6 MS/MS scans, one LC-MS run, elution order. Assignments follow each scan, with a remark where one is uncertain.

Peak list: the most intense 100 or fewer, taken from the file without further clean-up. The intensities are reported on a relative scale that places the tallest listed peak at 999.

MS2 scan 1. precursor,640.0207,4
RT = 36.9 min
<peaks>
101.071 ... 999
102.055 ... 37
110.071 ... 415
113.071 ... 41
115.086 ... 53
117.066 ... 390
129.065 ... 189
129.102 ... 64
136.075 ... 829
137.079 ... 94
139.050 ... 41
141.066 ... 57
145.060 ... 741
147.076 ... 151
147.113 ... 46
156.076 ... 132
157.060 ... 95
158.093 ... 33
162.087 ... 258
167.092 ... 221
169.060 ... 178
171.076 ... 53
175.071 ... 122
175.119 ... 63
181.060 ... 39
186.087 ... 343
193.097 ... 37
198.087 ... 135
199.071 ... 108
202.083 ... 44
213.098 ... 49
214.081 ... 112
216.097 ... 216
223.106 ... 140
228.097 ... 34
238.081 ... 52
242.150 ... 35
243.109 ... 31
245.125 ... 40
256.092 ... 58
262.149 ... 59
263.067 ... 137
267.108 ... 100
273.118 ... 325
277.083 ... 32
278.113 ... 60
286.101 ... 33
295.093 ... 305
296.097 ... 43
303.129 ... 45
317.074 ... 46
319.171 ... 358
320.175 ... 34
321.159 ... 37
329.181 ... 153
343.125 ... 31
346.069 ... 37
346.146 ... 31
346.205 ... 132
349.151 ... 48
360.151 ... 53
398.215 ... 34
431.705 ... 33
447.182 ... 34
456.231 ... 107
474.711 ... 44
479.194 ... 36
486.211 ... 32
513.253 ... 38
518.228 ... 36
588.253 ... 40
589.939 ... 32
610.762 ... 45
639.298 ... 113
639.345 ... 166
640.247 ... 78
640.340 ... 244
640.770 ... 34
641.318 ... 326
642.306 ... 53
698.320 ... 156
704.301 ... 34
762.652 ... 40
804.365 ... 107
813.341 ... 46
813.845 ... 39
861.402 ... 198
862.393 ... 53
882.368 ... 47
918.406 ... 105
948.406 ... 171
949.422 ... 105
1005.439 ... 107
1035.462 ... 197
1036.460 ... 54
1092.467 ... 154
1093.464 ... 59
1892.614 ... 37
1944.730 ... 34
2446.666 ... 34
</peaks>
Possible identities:
  SGQSSYGQHSSGSSQSSGYGQH[+57.0215]GSR: 65%
  other: 35%
Ions assigned: y_1+ 175.119; y_2+ 262.149; y_3+ 319.171; y_4+ 513.253; y_5++ 321.159; y_6+ 698.320; y_7+ 861.402; y_8+ 918.406; y_9+ 1005.439; y_10+ 1092.467; y_11++ 610.762; y_16++ 813.341; y_17+++ 588.253; y_20+++ 704.301; b_2+ 145.060; b_3+ 273.118; b_4+ 360.151; b_5+ 447.182; y_1-NH3+ 158.093; b_3-NH3+ 256.092; b_4-NH3+ 343.125; a_2+ 117.066; a_3+ 245.125; int. GYG 278.113; int. QSS 303.129; int. YGQ 349.151; immonium Q 101.071; immonium H 110.071; immonium Y 136.075; immonium Y iso1 137.079; y_3+ iso1 320.175; y_16++ iso1 813.845; y_10+ iso1 1093.464

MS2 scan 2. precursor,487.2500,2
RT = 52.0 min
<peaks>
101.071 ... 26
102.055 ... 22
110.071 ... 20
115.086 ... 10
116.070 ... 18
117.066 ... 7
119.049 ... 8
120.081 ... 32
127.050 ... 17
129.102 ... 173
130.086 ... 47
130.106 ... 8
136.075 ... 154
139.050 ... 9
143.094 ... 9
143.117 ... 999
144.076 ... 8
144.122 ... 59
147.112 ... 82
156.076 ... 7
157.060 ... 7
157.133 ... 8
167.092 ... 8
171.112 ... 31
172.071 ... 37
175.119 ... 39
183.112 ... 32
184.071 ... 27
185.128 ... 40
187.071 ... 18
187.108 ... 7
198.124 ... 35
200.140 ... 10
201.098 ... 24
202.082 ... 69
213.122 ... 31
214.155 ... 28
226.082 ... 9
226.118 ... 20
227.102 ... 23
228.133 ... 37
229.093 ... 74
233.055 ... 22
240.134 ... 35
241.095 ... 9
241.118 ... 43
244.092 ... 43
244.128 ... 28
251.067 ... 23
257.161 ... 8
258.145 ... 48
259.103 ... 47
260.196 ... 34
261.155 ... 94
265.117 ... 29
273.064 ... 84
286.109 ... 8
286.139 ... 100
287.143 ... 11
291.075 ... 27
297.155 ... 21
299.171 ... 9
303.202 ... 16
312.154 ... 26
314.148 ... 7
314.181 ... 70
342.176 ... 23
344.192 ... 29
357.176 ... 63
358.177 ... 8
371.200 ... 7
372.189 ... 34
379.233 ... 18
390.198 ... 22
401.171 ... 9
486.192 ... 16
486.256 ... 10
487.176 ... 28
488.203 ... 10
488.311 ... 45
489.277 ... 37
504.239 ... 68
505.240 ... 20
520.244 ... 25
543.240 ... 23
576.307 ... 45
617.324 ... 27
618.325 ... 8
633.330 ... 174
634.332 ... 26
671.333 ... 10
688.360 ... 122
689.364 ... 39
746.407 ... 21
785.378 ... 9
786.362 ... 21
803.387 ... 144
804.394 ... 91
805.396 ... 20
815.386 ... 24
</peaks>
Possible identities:
  [+57.0215]-IDALNENK: 85%
  other: 15%
Ions assigned: y_1+ 147.112; y_2+ 261.155; y_3+ 390.198; y_4+ 504.239; y_5+ 617.324; y_6+ 688.360; y_7+ 803.387; b_1+ 171.112; b_2+ 286.139; b_3+ 357.176; y_1-H2O+ 129.102; y_1-NH3+ 130.086; y_2-NH3+ 244.128; y_3-H2O+ 372.189; y_6-NH3+ 671.333; y_7-H2O+ 785.378; y_7-NH3+ 786.362; a_1+ 143.117; a_2+ 258.145; int. AL-CO 157.133; int. AL 185.128; int. DA 187.071; int. LN-CO 200.140; int. NE-H2O 226.082; int. LN 228.133; int. NE 244.092; int. ALN 299.171; immonium E 102.055; y_1-H2O+ iso1 130.106; a_1+ iso1 144.122; b_2+ iso1 287.143; b_3+ iso1 358.177; y_4+ iso1 505.240; y_5+ iso1 618.325; y_6+ iso1 689.364; y_7+ iso1 804.394; y_7+ iso2 805.396

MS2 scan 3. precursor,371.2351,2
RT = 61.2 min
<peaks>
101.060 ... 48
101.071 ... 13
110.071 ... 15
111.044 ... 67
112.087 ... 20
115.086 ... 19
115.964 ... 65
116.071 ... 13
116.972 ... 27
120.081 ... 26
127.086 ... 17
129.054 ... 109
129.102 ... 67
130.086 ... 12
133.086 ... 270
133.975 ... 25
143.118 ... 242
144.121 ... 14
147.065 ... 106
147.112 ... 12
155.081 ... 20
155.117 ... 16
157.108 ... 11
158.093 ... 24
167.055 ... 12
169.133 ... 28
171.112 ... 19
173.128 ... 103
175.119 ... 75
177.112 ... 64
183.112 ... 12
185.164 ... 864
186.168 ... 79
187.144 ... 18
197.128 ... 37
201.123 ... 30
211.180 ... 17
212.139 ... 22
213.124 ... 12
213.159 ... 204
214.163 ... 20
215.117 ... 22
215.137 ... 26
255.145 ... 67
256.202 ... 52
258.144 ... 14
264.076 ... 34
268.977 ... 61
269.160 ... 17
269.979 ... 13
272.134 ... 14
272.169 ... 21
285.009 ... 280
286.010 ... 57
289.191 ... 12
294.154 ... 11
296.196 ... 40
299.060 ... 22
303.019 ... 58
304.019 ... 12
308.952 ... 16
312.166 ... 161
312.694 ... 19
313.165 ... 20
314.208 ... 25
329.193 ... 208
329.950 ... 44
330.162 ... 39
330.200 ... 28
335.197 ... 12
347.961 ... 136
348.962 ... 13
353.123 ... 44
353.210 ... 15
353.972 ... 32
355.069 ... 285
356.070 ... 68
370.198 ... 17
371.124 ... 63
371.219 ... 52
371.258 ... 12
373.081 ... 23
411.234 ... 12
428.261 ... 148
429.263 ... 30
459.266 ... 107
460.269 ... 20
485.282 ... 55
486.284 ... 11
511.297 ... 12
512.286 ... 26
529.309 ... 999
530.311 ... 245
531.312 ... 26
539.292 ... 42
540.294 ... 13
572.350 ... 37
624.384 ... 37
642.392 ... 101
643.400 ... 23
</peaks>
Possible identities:
  VITVGPR: 99%
Ions assigned: y_1+ 175.119; y_2+ 272.169; y_3+ 329.193; y_4+ 428.261; y_5+ 529.309; y_6+ 642.392; b_2+ 213.159; b_3+ 314.208; y_1-H2O+ 157.108; y_1-NH3+ 158.093; y_2-NH3+ 255.145; y_3-NH3+ 312.166; y_4-NH3+ 411.234; y_5-H2O+ 511.297; y_5-NH3+ 512.286; y_6-H2O+ 624.384; y_6-H2O++ 312.694; b_3-H2O+ 296.196; a_2+ 185.164; int. GP-CO 127.086; int. GP 155.081; int. TV-CO 173.128; int. TV-H2O 183.112; int. IT-CO 187.144; int. IT-H2O 197.128; int. TV 201.123; int. IT 215.137; int. TVG 258.144; immonium R-NH3 112.087; a_2+ iso1 186.168; b_2+ iso1 214.163; y_4+ iso1 429.263; y_5+ iso1 530.311; y_5+ iso2 531.312; y_6+ iso1 643.400

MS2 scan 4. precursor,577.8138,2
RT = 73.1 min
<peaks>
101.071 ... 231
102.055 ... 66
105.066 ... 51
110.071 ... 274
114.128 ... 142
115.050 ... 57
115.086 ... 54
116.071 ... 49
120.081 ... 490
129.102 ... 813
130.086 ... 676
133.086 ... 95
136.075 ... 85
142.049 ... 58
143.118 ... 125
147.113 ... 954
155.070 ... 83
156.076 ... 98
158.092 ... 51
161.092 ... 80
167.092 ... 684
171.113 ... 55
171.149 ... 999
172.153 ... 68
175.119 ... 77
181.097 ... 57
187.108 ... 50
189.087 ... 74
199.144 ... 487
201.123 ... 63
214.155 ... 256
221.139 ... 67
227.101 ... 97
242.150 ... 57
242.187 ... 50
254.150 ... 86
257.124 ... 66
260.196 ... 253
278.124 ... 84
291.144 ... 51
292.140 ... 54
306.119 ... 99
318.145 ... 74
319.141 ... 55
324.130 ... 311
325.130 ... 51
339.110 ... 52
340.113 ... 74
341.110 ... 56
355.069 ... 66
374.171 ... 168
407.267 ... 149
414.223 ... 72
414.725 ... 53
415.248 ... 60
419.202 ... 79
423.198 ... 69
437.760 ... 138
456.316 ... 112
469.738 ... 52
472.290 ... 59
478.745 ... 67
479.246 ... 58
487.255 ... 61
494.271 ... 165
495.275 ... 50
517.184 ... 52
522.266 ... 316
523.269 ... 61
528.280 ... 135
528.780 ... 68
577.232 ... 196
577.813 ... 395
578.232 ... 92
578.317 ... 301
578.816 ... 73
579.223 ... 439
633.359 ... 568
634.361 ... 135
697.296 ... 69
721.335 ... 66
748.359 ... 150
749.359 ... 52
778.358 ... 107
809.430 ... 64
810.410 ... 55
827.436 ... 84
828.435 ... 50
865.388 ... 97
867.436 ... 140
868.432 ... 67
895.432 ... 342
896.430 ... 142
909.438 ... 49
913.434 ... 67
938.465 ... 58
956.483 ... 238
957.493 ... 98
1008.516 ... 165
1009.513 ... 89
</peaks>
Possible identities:
  VVEH[+57.0215]PEFLK: 75%
  other: 25%
Ions assigned: y_1+ 147.113; y_2+ 260.196; y_3+ 407.267; y_5+ 633.359; y_6+ 827.436; y_6++ 414.223; y_7+ 956.483; y_7++ 478.745; y_8++ 528.280; b_2+ 199.144; b_4+ 522.266; b_6+ 748.359; b_7+ 895.432; b_8+ 1008.516; y_1-H2O+ 129.102; y_1-NH3+ 130.086; y_2-H2O+ 242.187; y_6-H2O+ 809.430; y_6-NH3+ 810.410; y_7-H2O+ 938.465; y_7-H2O++ 469.738; a_2+ 171.149; a_4+ 494.271; a_7+ 867.436; parent++ 577.813; int. PE 227.101; int. H[+57.0215]P 292.140; int. EH[+57.0215]-H2O 306.119; int. EH[+57.0215] 324.130; int. PEF 374.171; int. VEH[+57.0215] 423.198; int. PEFL 487.255; immonium E 102.055; immonium H 110.071; immonium F 120.081; a_2+ iso1 172.153; y_6++ iso1 414.725; y_7++ iso1 479.246; a_4+ iso1 495.275; b_4+ iso1 523.269; y_8++ iso1 528.780; parent++ iso1 578.317; parent++ iso2 578.816; y_5+ iso1 634.361; b_6+ iso1 749.359; y_6+ iso1 828.435; a_7+ iso1 868.432; b_7+ iso1 896.430; y_7+ iso1 957.493; b_8+ iso1 1009.513

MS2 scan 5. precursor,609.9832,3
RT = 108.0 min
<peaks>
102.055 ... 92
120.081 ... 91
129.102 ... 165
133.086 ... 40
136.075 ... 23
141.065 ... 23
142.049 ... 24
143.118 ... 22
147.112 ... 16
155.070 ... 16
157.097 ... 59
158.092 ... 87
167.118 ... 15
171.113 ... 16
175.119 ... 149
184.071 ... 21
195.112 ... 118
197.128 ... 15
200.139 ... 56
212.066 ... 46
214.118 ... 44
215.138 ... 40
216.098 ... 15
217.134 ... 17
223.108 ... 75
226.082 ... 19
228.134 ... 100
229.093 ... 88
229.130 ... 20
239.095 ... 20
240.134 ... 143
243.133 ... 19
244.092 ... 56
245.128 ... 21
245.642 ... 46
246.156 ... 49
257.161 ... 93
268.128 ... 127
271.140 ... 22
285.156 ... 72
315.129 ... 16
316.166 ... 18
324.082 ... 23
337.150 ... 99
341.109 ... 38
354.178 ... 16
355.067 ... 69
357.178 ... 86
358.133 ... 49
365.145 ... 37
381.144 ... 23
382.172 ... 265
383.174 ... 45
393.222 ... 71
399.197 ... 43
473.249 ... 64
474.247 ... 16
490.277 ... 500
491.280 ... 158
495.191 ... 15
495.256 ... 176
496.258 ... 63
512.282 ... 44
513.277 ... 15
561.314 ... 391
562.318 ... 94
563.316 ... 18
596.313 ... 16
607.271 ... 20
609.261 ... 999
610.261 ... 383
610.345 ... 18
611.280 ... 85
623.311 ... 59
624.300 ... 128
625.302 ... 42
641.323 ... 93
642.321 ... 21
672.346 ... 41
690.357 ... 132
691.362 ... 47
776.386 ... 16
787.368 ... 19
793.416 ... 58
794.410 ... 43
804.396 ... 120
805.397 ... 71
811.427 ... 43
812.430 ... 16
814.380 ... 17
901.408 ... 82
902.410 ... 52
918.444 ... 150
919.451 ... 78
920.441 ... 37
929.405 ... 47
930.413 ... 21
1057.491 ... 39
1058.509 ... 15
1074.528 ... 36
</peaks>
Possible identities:
  [+57.0215]-QVNLEIGVNNEAPFAR: 60%
  other: 40%
Ions assigned: y_1+ 175.119; y_2+ 246.156; y_3+ 393.222; y_4+ 490.277; y_4++ 245.642; y_5+ 561.314; y_6+ 690.357; y_7+ 804.396; y_8+ 918.444; y_10+ 1074.528; b_2+ 285.156; b_3+ 399.197; b_4+ 512.282; b_5+ 641.323; b_7+ 811.427; y_2-NH3+ 229.130; y_4-NH3+ 473.249; y_6-H2O+ 672.346; y_7-NH3+ 787.368; y_8-NH3+ 901.408; b_2-NH3+ 268.128; b_3-NH3+ 382.172; b_4-NH3+ 495.256; b_5-H2O+ 623.311; b_5-NH3+ 624.300; b_7-H2O+ 793.416; b_7-NH3+ 794.410; a_1+ 158.092; a_2+ 257.161; int. GV-CO 129.102; int. IG-CO 143.118; int. GV 157.097; int. IG 171.113; int. NL-CO 200.139; int. VN 214.118; int. LE-CO 215.138; int. NE-CO 216.098; int. PF-CO 217.134; int. NE-H2O 226.082; int. NL 228.134; int. NN 229.093; int. LE 243.133; int. NE 244.092; int. PF 245.128; int. GVN 271.140; int. NEA 315.129; int. APF 316.166; int. NLE 357.178; int. NNE 358.133; immonium E 102.055; immonium F 120.081; b_3-NH3+ iso1 383.174; y_4+ iso1 491.280; b_4-NH3+ iso1 496.258; y_5+ iso1 562.318; y_5+ iso2 563.316; b_5-NH3+ iso1 625.302; b_5+ iso1 642.321; y_6+ iso1 691.362; y_7+ iso1 805.397; b_7+ iso1 812.430; y_8-NH3+ iso1 902.410; y_8+ iso1 919.451

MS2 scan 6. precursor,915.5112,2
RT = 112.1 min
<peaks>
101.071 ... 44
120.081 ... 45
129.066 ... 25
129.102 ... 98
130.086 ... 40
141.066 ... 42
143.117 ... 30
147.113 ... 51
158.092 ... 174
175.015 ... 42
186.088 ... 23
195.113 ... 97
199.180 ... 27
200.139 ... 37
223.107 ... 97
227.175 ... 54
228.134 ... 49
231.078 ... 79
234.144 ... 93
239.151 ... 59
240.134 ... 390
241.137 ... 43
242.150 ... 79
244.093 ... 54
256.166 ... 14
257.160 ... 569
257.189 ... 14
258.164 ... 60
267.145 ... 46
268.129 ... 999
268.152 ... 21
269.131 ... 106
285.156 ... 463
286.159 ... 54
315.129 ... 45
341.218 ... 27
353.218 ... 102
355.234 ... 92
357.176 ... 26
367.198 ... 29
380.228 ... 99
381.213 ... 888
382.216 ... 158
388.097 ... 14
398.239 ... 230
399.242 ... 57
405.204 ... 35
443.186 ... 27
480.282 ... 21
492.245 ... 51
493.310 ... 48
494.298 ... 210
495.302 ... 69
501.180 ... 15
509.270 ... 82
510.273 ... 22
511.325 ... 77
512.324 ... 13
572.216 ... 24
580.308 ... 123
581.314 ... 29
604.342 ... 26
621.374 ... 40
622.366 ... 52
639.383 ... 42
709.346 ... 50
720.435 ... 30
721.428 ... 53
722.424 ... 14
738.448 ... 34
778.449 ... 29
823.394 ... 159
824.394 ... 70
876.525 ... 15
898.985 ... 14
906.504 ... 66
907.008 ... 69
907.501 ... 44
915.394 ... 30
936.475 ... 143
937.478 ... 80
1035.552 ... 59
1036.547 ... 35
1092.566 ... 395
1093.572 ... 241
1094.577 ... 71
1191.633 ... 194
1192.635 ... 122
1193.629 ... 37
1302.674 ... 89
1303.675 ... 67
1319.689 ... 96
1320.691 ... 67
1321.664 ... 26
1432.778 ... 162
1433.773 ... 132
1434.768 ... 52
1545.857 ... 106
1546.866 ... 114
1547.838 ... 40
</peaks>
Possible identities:
  [+57.0215]-QVILQVGVINEAQFSK: 25%
  other: 75%
Ions assigned: y_1+ 147.113; y_2+ 234.144; y_3+ 381.213; y_4+ 509.270; y_5+ 580.308; y_6+ 709.346; y_7+ 823.394; y_8+ 936.475; y_9+ 1035.552; y_10+ 1092.566; y_11+ 1191.633; y_12+ 1319.689; y_13+ 1432.778; y_14+ 1545.857; b_1+ 186.088; b_2+ 285.156; b_3+ 398.239; b_4+ 511.325; b_5+ 639.383; b_6+ 738.448; y_1-H2O+ 129.102; y_1-NH3+ 130.086; y_4-NH3+ 492.245; y_12-NH3+ 1302.674; b_2-H2O+ 267.145; b_2-NH3+ 268.129; b_3-H2O+ 380.228; b_4-H2O+ 493.310; b_4-NH3+ 494.298; b_5-H2O+ 621.374; b_6-H2O+ 720.435; b_6-NH3+ 721.428; b_7-NH3+ 778.449; b_8-H2O+ 876.525; a_1+ 158.092; a_2+ 257.160; parent-H2O++ 906.504; int. IL-CO 199.180; int. QV-CO 200.139; int. IL 227.175; int. QV 228.134; int. LQ 242.150; int. NE 244.093; int. VGV 256.166; int. NEA 315.129; int. LQV 341.218; int. ILQ 355.234; int. INE 357.176; int. NEAQ 443.186; immonium Q 101.071; immonium F 120.081; a_2+ iso1 258.164; b_2-NH3+ iso1 269.131; b_2+ iso1 286.159; y_3+ iso1 382.216; b_3+ iso1 399.242; b_4-NH3+ iso1 495.302; y_4+ iso1 510.273; b_4+ iso1 512.324; y_5+ iso1 581.314; y_7+ iso1 824.394; parent-H2O++ iso1 907.008; y_8+ iso1 937.478; y_9+ iso1 1036.547; y_10+ iso1 1093.572; y_10+ iso2 1094.577; y_11+ iso1 1192.635; y_11+ iso2 1193.629; y_12-NH3+ iso1 1303.675; y_12+ iso1 1320.691; y_13+ iso1 1433.773; y_13+ iso2 1434.768; y_14+ iso1 1546.866

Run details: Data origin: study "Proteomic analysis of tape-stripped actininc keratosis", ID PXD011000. The specimen is from Homo sapiens. The study evaluates tape stripping of the stratum corneum as a non-invasive way to profile the skin proteome in actinic keratosis. Tape strips from lesional and normal skin of five patients were analysed by label-free LC-MS/MS, each in two technical replicate injections. Conditions of this sample: material: tape-stripped skin stratum corneum; clinical group: normal skin. Proteolytic enzyme: trypsin. Spectra from Q Exactive, fragmentation method HCD.